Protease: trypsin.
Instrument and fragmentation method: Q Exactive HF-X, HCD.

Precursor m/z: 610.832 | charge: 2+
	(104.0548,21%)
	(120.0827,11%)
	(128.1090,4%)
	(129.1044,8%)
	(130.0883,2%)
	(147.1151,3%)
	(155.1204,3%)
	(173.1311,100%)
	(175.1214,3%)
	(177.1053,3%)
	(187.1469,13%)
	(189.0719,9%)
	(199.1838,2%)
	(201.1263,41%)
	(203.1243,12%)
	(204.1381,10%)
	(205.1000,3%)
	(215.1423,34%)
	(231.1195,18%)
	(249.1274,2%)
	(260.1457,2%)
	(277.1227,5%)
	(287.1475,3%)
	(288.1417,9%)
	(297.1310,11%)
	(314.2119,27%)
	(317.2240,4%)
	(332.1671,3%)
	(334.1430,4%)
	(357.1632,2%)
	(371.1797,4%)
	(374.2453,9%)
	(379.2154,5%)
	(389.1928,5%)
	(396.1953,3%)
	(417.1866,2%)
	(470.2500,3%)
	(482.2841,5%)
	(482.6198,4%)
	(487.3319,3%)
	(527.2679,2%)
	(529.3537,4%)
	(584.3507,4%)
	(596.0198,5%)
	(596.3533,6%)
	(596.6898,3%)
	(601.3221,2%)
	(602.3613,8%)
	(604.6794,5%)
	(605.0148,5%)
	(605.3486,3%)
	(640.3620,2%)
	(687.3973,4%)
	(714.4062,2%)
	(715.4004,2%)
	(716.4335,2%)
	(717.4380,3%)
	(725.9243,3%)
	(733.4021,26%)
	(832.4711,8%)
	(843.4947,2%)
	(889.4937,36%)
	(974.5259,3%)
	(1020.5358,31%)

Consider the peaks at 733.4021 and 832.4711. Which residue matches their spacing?
The separation is 99.0690, consistent with valine (V) at residue mass 99.0684.

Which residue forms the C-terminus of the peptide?
Lysine (K).

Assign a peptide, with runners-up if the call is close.
SIMGVMS[+27.9949]LGIGK
Estimated confidence: fairly confident
Lower-ranked matches: n/a

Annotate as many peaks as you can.
173.1311  a2
201.1263  b2
889.4937  y9
1020.5358  y10
733.4021  y7
104.0548  imm M
231.1195  VM internal
203.1243  VM-CO internal
204.1381  y2
189.0719  MG internal
374.2453  y4
288.1417  MGV internal
602.3613  y6
832.4711  y8
129.1044  y1-H2O
389.1928  b4
584.3507  y6-H2O
317.2240  y3
371.1797  b4-H2O
487.3319  y5
147.1151  y1
470.2500  b5-H2O
332.1671  b3
130.0883  y1-NH3
417.1866  MS[+27.9949]LG internal

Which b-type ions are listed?
b2, b3 and b4.

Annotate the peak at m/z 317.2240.
Peak at m/z 317.2240, assigned y3: the last 3 residues (IGK), charge 1+.